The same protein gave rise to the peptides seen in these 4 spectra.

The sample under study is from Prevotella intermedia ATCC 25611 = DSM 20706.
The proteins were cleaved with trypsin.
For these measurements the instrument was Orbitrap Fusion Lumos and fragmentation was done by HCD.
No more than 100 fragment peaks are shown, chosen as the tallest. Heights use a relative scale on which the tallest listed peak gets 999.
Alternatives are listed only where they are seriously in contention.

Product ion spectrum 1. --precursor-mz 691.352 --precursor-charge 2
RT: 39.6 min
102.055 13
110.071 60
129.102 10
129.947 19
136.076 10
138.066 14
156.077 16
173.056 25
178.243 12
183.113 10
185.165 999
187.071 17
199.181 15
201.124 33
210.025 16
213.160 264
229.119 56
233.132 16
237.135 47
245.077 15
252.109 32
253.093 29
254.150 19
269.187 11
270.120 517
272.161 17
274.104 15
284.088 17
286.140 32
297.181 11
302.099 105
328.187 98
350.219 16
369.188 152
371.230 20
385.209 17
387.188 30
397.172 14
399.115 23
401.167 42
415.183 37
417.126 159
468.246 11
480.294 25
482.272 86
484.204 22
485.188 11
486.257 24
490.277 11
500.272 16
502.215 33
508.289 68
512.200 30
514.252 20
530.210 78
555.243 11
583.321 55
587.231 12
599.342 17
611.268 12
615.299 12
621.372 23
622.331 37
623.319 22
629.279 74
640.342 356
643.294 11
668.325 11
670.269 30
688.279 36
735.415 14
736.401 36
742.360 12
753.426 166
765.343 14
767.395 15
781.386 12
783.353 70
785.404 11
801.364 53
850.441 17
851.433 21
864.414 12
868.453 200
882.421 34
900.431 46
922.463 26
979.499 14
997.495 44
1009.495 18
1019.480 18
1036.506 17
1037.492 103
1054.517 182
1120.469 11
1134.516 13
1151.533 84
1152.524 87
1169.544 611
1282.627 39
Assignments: [(270.12, "y2"), (369.19, "y3"), (482.27, "y4"), (583.32, "y5"), (640.34, "y6"), (753.43, "y7"), (868.45, "y8"), (997.50, "y9"), (1054.52, "y10"), (1169.54, "y11"), (1282.63, "y12"), (213.16, "b2"), (328.19, "b3"), (385.21, "b4"), (514.25, "b5"), (629.28, "b6"), (742.36, "b7"), (900.43, "b9"), (252.11, "y2-H2O"), (253.09, "y2-NH3"), (622.33, "y6-H2O"), (623.32, "y6-NH3"), (735.42, "y7-H2O"), (736.40, "y7-NH3"), (850.44, "y8-H2O"), (851.43, "y8-NH3"), (1036.51, "y10-H2O"), (1037.49, "y10-NH3"), (1151.53, "y11-H2O"), (1152.52, "y11-NH3"), (611.27, "b6-H2O"), (882.42, "b9-H2O"), (185.17, "a2"), (486.26, "a5"), (173.06, "internal DG"), (187.07, "internal GE"), (201.12, "internal ID-CO"), (229.12, "internal ID"), (237.14, "internal VH"), (245.08, "internal ED"), (254.15, "internal IGT-H2O"), (272.16, "internal IGT"), (284.09, "internal DGE-H2O"), (286.14, "internal IDG"), (302.10, "internal DGE"), (350.22, "internal LVH"), (371.23, "internal GTLV"), (387.19, "internal DIGT"), (415.18, "internal IDGE"), (417.13, "internal DGED"), (102.06, "imm(E)"), (110.07, "imm(H)")]
Best candidate: VIDGEDIGTLVHN [confident]

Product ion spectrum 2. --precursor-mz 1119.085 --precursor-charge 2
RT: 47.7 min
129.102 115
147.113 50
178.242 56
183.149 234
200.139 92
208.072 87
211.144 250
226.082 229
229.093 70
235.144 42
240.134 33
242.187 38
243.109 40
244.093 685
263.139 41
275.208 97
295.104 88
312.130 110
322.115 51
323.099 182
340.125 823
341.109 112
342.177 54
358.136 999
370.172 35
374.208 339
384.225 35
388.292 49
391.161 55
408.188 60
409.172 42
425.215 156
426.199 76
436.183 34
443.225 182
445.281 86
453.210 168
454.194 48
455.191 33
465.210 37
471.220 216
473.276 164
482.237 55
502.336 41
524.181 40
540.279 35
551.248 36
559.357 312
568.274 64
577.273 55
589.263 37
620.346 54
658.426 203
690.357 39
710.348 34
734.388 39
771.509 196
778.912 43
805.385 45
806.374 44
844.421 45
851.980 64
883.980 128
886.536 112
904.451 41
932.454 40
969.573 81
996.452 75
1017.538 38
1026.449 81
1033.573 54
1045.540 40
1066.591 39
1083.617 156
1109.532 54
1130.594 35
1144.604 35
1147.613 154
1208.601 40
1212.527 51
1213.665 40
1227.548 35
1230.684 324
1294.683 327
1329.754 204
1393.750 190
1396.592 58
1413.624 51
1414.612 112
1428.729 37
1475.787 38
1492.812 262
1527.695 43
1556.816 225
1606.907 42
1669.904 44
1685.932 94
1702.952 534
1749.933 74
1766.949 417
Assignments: [(147.11, "y1"), (275.21, "y2"), (388.29, "y3"), (502.34, "y4"), (559.36, "y5"), (658.43, "y6"), (771.51, "y7"), (886.54, "y8"), (1033.57, "y9"), (1147.61, "y10"), (1294.68, "y11"), (1393.75, "y12"), (1556.82, "y13"), (778.91, "y13²⁺"), (1669.90, "y14"), (1766.95, "y15"), (883.98, "y15²⁺"), (244.09, "b2"), (358.14, "b3"), (471.22, "b4"), (568.27, "b5"), (844.42, "b7"), (129.10, "y1-H2O"), (969.57, "y9-CH4SO"), (1083.62, "y10-CH4SO"), (1130.59, "y10-NH3"), (1230.68, "y11-CH4SO"), (1329.75, "y12-CH4SO"), (1492.81, "y13-CH4SO"), (1702.95, "y15-CH4SO"), (1749.93, "y15-NH3"), (851.98, "y15-CH4SO²⁺"), (226.08, "b2-H2O"), (340.13, "b3-H2O"), (341.11, "b3-NH3"), (453.21, "b4-H2O"), (454.19, "b4-NH3"), (551.25, "b5-NH3"), (443.23, "a4"), (540.28, "a5"), (183.15, "internal LP-CO"), (211.14, "internal LP"), (229.09, "internal NN"), (235.14, "internal YV-CO"), (242.19, "internal LK"), (263.14, "internal YV"), (342.18, "internal NNL"), (374.21, "internal PIY"), (384.23, "internal IVGN"), (473.28, "internal PIYV"), (524.18, "internal FNM(ox)D"), (620.35, "internal PIYVF"), (734.39, "internal PIYVFN")]
Best candidate: ENNLPIYVFNM(ox)DIVGNLKK [confident]

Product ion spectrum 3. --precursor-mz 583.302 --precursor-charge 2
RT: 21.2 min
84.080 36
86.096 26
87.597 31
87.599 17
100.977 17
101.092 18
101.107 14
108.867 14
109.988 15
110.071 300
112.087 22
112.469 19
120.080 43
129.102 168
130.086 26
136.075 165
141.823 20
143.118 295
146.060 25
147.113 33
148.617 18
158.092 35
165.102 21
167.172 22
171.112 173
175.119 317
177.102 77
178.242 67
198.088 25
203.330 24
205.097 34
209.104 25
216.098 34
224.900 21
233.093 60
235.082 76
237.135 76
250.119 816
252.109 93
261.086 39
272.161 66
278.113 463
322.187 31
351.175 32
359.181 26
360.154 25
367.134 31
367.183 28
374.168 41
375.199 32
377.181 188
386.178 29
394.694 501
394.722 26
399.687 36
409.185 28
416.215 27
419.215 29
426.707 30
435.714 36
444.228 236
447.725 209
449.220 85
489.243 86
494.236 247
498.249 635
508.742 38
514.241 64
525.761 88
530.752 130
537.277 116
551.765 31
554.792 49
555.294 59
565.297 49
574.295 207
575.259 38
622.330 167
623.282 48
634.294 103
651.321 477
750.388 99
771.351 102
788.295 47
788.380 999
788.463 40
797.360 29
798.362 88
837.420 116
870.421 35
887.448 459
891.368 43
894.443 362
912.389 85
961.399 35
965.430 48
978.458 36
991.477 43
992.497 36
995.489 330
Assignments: [(175.12, "y1"), (494.24, "y4"), (622.33, "y5"), (750.39, "y6"), (837.42, "y7"), (419.22, "y7²⁺"), (894.44, "y8"), (447.73, "y8²⁺"), (995.49, "y9"), (498.25, "y9²⁺"), (554.79, "y10²⁺"), (171.11, "b2"), (272.16, "b3"), (416.22, "b5"), (991.48, "b10"), (158.09, "y1-NH3"), (367.18, "y6-NH3²⁺"), (978.46, "y9-NH3"), (489.24, "y9-H2O²⁺"), (143.12, "a2"), (574.30, "precursor-H2O²⁺"), (374.17, "internal TGSQ"), (84.08, "imm(K-NH3)"), (86.10, "imm(L/I)"), (101.11, "imm(K)"), (112.09, "imm(R-NH3)"), (120.08, "imm(F)"), (555.29, "y10²⁺ 13C")]
Best candidate: GLTGSQKGFDR [confident]

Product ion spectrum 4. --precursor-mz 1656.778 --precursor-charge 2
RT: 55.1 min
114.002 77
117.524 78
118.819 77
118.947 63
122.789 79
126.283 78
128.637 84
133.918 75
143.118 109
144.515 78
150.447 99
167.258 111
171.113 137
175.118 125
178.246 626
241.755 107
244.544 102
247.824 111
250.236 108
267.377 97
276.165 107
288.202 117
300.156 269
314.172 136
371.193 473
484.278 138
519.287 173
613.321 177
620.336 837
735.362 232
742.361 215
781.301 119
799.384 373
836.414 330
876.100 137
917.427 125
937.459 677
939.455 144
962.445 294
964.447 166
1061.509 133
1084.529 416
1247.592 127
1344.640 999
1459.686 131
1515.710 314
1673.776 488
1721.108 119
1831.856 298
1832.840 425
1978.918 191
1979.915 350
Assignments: [(175.12, "y1"), (288.20, "y2"), (519.29, "y5"), (620.34, "y6"), (735.36, "y7"), (836.41, "y8"), (937.46, "y9"), (1084.53, "y10"), (1247.59, "y11"), (1344.64, "y12"), (1515.71, "y14"), (1673.78, "y16"), (1831.86, "y18"), (1978.92, "y19"), (171.11, "b2"), (300.16, "b3"), (371.19, "b4"), (484.28, "b5"), (613.32, "b6"), (742.36, "b7"), (799.38, "b8"), (962.45, "b9"), (1061.51, "b10"), (143.12, "a2"), (314.17, "internal EAL"), (1979.92, "y19 13C")]
Best candidate: AVEALEEGYVC(cam)IFSAGTGNPYFTTDTGSSLR [confident]

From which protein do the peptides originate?
Uridylate kinase (pyrH, A0A2D3LJI7).

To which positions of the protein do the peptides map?
GLTGSQKGFDR (58-68), AVEALEEGYVCIFSAGTGNPYFTTDTGSSLR (117-147), ENNLPIYVFNMDIVGNLKK (205-223), VIDGEDIGTLVHN (224-236).

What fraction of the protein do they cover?
31% coverage, from 74 of 236 residues.